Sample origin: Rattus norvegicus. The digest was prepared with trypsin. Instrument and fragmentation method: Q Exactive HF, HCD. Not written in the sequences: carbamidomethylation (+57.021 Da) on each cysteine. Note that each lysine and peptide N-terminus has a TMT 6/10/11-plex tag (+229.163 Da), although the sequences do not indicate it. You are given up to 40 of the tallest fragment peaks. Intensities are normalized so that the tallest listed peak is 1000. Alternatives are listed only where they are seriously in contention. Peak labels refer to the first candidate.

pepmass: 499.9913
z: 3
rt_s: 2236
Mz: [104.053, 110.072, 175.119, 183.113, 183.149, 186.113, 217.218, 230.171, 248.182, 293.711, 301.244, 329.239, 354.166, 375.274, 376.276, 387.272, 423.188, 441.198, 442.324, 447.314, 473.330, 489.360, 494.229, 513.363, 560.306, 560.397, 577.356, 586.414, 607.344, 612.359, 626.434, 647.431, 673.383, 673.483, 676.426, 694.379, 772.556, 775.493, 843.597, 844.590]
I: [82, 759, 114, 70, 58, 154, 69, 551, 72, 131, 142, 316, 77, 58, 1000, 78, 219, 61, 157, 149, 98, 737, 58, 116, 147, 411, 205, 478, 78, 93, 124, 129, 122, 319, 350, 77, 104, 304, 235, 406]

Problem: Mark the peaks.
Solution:
376.276  y1
110.072  imm(H)
489.360  y2
230.171  tag ion
586.414  y3
676.426  b4
775.493  b5
577.356  b3
293.711  y3^2

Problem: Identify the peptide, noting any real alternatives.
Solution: YLAVVHPIK [99%]

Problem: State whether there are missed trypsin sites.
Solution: None were missed.

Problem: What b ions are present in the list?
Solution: b3, b4 and b5.